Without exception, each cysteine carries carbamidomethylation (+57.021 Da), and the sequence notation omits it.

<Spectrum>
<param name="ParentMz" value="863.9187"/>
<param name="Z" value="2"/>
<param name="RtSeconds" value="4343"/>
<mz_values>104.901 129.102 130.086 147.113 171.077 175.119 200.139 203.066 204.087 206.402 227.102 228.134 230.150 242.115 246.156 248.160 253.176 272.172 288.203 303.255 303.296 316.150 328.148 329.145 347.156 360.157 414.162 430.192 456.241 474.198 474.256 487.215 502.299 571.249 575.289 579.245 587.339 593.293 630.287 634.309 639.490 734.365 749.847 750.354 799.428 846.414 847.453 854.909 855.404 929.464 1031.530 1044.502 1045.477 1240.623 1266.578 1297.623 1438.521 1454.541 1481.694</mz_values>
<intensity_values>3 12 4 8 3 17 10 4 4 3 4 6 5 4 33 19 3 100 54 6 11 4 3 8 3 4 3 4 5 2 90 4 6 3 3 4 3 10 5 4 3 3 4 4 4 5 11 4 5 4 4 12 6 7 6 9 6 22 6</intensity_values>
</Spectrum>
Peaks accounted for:
147.113  y1
248.160  y2
474.256  y4
587.339  y5
929.464  y8
1044.502  y9
1240.623  y11
203.066  b2
316.150  b3
430.192  b4
487.215  b5
129.102  y1-H2O
130.086  y1-NH3
230.150  y2-H2O
456.241  y4-H2O
854.909  prec-H2O²⁺
855.404  prec-NH3²⁺
328.148  int. PET
329.145  int. VDN
Interpretation: SDLNGPVDNNNIPETK
How sure: 99%
Error: +3.4 ppm
Explained intensity: 34%
Bond coverage: 10 of 15
Species: Homo sapiens
Order not shown by the fragments: S1-D2, P6-V7, P13-E14

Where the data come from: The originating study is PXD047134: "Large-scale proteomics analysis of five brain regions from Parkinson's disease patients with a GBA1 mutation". The sample analysed here came from Homo sapiens. Sample details: material: brain tissue; clinical group: control. The peptides result from digestion with trypsin. Mass spectrometer Q Exactive HF, fragmentation HCD.